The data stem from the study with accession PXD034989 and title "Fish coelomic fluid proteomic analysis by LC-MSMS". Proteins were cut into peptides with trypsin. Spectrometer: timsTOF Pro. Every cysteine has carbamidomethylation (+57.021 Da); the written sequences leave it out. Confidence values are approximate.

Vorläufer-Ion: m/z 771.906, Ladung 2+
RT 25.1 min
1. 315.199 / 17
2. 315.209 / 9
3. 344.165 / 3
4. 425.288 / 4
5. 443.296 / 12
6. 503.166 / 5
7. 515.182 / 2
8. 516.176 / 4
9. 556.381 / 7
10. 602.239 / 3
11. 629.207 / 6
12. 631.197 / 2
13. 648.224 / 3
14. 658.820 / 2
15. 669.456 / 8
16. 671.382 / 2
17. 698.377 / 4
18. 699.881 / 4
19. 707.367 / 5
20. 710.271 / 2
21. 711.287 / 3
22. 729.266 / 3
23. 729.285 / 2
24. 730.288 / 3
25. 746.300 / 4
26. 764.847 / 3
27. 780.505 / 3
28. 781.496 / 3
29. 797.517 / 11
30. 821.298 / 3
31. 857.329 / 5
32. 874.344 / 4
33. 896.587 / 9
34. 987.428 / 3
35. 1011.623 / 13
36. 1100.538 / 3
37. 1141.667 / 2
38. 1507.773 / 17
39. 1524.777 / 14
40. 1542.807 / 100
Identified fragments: y3 +PAK (315.199); y4 +K (443.296); y5 +L (556.381); y6 +I (669.456); y7 +Q (797.517); y8 +V (896.587); y9 +D (1011.623); y12 2+ +SNE (671.382); y13 2+ +G (699.881); b8 (746.300); b9 +Q (874.344); b10 +I (987.428); b11 +L (1100.538); y4-H2O (425.288); y7-NH3 (780.505); b6-NH3 (515.182); b7-H2O (629.207); b8-NH3 (729.266); b9-NH3 (857.329); precursor (1542.807)
Leading candidate: GSGSNEDVQILKPAK
Estimated confidence: 99%
Alternatives: n/a
Molecular formula: C65H111N19O24
Calculated mass: 1541.8049 Da
Matched intensity: 71%
Bonds covered: 9 of 14
Protein: chymotrypsin (LOC116062384, A0A8C9Z8W1)
Residues: 92-106